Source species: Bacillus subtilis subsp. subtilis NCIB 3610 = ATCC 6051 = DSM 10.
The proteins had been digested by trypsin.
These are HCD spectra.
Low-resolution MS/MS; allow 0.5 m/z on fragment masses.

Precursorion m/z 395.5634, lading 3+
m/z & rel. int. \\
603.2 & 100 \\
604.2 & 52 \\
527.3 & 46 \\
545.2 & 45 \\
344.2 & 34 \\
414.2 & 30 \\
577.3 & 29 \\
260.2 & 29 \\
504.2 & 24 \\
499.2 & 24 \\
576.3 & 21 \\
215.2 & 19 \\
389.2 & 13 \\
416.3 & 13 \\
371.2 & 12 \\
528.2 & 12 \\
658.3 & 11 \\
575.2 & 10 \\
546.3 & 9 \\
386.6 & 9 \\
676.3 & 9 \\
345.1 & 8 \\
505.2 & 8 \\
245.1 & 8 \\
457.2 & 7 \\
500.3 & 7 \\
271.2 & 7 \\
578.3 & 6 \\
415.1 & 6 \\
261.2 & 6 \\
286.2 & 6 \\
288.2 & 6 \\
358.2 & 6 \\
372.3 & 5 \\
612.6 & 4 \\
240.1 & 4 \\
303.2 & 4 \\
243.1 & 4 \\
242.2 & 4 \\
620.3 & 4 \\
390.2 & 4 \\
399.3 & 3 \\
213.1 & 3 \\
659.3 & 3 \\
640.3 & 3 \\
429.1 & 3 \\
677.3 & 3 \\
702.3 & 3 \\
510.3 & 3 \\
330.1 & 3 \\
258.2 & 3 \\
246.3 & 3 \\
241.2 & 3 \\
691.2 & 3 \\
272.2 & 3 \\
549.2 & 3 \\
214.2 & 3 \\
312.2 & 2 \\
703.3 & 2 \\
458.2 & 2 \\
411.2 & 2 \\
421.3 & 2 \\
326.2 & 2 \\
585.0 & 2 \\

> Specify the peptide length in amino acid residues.
Length: 9 residues.

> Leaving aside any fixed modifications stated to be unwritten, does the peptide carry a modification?
Negative.

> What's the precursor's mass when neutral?
1183.668 Da = 3 × (m/z − 1.00728).

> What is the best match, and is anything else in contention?
REQLIEQIR (99%)

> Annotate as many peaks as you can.
a2	258.2
y2-NH3	271.2
b2	286.2
y2	288.2
y6 2+	386.6
b3	414.2
b3 13C	415.1
y3	416.3
b4	527.3
b4 13C	528.2
y4	545.2
y4 13C	546.3
y5	658.3
y5 13C	659.3

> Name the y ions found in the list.
y2, y3, y4, y5 and y6.

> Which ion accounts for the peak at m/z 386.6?
That's y6 2+ at m/z 386.6, in other words the last 6 residues (LIEQIR), charge 2+.